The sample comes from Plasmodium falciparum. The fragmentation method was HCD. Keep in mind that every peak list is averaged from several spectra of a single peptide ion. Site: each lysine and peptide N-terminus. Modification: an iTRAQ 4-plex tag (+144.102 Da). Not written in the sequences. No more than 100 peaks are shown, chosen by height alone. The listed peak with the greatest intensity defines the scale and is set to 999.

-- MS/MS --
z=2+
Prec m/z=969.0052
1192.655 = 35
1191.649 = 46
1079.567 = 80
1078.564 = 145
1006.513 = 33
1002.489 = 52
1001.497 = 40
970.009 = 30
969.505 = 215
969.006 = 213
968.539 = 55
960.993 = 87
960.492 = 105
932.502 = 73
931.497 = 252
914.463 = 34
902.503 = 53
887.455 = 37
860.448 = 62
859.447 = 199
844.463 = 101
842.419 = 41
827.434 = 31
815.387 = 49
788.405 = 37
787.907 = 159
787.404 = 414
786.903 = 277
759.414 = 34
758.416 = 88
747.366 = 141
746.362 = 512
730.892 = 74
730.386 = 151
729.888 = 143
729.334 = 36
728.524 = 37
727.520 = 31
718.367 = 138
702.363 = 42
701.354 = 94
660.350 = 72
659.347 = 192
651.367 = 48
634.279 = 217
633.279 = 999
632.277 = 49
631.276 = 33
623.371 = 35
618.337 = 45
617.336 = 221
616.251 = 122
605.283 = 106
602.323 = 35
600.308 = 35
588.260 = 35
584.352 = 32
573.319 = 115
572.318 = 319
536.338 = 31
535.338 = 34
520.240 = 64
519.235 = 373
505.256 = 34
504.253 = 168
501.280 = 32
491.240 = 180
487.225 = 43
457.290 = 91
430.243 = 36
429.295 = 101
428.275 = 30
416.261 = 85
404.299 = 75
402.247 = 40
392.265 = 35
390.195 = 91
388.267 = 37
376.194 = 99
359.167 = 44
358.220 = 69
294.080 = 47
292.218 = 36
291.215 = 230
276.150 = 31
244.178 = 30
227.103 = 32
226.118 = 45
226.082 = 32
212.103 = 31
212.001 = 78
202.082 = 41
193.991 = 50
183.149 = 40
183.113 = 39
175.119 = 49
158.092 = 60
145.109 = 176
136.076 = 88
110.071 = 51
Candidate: MNENLLFSNILQNSR (confidence 99%)
Modifications: only the fixed ones | Calculated monoisotopic mass: 1935.9958 Da | Order not fixed by the main ion series: N9-I10, N13-S14
Ions assigned: 145.109 = cleaved tag; 158.092 = y1-NH3; 175.119 = y1; 202.082 = internal SN; 276.150 = b1; 359.167 = y3-NH3; 376.194 = y3; 390.195 = b2; 487.225 = y4-NH3; 491.240 = a3; 504.253 = y4; 505.256 = y4 isotope; 519.235 = b3; 520.240 = b3 isotope; 600.308 = y5-NH3; 605.283 = a4; 616.251 = b4-NH3; 617.336 = y5; 618.337 = y5 isotope; 633.279 = b4; 634.279 = b4 isotope; 718.367 = a5; 729.334 = b5-NH3; 746.362 = b5; 747.366 = b5 isotope; 827.434 = y7-NH3; 842.419 = b6-NH3; 844.463 = y7; 859.447 = b6; 860.448 = b6 isotope; 914.463 = y8-NH3; 931.497 = y8; 932.502 = y8 isotope; 960.492 = precursor-NH3^2; 960.993 = precursor-NH3^2 isotope; 969.006 = precursor^2; 969.505 = precursor^2 isotope; 970.009 = precursor^2 2nd isotope; 1006.513 = b7; 1078.564 = y9; 1079.567 = y9 isotope; 1191.649 = y10; 1192.655 = y10 isotope